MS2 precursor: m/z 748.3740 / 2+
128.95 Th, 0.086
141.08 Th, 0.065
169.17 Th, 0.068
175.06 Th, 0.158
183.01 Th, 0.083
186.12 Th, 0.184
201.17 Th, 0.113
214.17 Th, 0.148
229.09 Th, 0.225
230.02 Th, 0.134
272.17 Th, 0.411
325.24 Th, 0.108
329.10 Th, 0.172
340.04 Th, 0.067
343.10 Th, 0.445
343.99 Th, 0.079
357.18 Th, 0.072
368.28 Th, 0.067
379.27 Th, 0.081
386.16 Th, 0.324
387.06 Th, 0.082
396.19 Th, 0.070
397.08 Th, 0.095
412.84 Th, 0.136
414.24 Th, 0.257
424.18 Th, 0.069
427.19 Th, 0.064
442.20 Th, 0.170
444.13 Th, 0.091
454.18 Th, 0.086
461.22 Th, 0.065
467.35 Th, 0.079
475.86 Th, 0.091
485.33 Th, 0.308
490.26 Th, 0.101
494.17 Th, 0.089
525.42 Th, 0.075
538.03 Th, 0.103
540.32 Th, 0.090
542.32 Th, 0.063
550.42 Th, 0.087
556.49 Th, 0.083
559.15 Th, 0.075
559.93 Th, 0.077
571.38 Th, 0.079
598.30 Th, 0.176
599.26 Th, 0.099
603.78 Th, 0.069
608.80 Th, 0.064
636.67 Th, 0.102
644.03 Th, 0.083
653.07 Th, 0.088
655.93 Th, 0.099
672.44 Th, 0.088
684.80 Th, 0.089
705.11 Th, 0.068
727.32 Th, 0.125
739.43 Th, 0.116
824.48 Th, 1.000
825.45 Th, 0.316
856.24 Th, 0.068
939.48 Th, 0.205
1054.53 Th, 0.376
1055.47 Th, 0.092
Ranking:
- IDNVDDPEIVNPR [confident, 99%]
Modifications: none
Theoretical neutral mass: 1494.7314 Da
Precursor mass error: +1.3 ppm
Share of listed intensity explained: 60%
Cleavages seen: 11 of 12
Precursor neutral mass: 1494.733 Da
Order not fixed by the main ion series: I1-D2
Peak identities: y1+ (175.06), a2+ (201.17), b2+ (229.09), y2+ (272.17), b3+ (343.10), y3-H2O+ (368.28), y3+ (386.16), y3+ isotope (387.06), y7++ (412.84), a4+ (414.24), b4-H2O+ (424.18), b4+ (442.20), y8-H2O++ (461.22), y4-H2O+ (467.35), y4+ (485.33), b5-NH3+ (540.32), y5+ (598.30), y6+ (727.32), parent-H2O++ (739.43), y7+ (824.48), y7+ isotope (825.45), y8+ (939.48), y9+ (1054.53), y9+ isotope (1055.47)

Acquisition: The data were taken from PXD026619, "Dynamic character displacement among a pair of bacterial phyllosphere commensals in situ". The study's record names Rhizobium sp. Leaf68 and Sphingomonas sp. Leaf257. The peptides result from digestion with trypsin. The mass spectrometer used was Orbitrap Fusion, with HCD as the fragmentation method. The fragment scans are low resolution (about ±0.5 m/z).